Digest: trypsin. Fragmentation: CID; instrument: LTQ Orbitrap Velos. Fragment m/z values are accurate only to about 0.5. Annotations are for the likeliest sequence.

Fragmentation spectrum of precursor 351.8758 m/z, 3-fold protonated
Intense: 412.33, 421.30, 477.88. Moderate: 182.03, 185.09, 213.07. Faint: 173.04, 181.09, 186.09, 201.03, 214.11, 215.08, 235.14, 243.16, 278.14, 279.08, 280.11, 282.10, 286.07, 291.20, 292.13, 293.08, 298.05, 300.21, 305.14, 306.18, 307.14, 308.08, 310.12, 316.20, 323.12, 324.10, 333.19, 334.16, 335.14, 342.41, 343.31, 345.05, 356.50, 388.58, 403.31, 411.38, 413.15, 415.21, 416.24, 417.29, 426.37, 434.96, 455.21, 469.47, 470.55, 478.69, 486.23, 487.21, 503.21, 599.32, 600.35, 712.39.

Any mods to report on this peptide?
Nope.

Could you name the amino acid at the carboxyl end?
The residue is lysine (K).

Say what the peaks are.
a2+: 185.09
b2+: 213.07
y5++: 300.21
y7-H2O++: 412.33
y7++: 421.30
y4+: 486.23
y4+ M+1: 487.21
y5+: 599.32
y5+ M+1: 600.35

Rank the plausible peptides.
LVELLHAMK
Reliability: 99%